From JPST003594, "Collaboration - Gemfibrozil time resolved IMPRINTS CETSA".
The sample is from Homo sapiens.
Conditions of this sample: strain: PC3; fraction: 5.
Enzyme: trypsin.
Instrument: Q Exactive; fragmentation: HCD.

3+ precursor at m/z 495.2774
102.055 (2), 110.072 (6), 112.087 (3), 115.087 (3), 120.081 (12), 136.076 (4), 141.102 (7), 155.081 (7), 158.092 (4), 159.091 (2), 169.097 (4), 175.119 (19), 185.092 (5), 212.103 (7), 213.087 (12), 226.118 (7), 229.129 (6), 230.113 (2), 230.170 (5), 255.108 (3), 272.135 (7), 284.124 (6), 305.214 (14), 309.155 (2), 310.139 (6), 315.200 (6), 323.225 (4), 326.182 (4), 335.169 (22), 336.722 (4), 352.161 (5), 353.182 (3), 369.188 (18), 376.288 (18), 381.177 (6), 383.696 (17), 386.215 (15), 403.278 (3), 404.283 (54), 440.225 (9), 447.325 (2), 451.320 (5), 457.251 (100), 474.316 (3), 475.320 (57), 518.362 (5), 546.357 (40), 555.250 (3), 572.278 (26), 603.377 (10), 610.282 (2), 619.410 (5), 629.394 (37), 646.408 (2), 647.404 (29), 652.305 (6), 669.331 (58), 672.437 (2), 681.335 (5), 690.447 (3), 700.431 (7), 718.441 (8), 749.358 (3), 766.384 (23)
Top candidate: [+304.2071]-VAATAPPDAPNR (99%)
Mass error: -0.8 ppm
Protein match: Vinculin (VCL, P18206)
Position in protein: 611-622
Protein's organism: Homo sapiens
Observed mass: 1482.810 Da
Explained peaks:
102.055 2 n/a
110.072 6 n/a
112.087 3 immonium R-17
115.087 3 n/a
120.081 12 n/a
136.076 4 n/a
141.102 7 AP-28 internal
155.081 7 n/a
158.092 4 y1-17
159.091 2 n/a
169.097 4 AP internal
175.119 19 y1
185.092 5 PD-28 internal
212.103 7 PN internal
213.087 12 PD internal
226.118 7 n/a
229.129 6 y4^2
230.113 2 n/a
230.170 5 n/a
255.108 3 n/a
272.135 7 y2-17
284.124 6 PDA internal
305.214 14 cleaved tag
309.155 2 n/a
310.139 6 PPD internal
315.200 6 n/a
323.225 4 n/a
326.182 4 n/a
335.169 22 y6^2
336.722 4 n/a
352.161 5 n/a
353.182 3 n/a
369.188 18 y3-17
376.288 18 a1
381.177 6 APPD internal
383.696 17 y7^2
386.215 15 y3
403.278 3 n/a
404.283 54 b1
440.225 9 y4-17
447.325 2 a2
451.320 5 n/a
457.251 100 y4
474.316 3 n/a
475.320 57 b2
518.362 5 a3
546.357 40 b3
555.250 3 y5-17
572.278 26 y5
603.377 10 n/a
610.282 2 n/a
619.410 5 a4
629.394 37 b4-18
646.408 2 n/a
647.404 29 b4
652.305 6 y6-17
669.331 58 y6
672.437 2 n/a
681.335 5 n/a
690.447 3 a5
700.431 7 b5-18
718.441 8 b5
749.358 3 y7-17
766.384 23 y7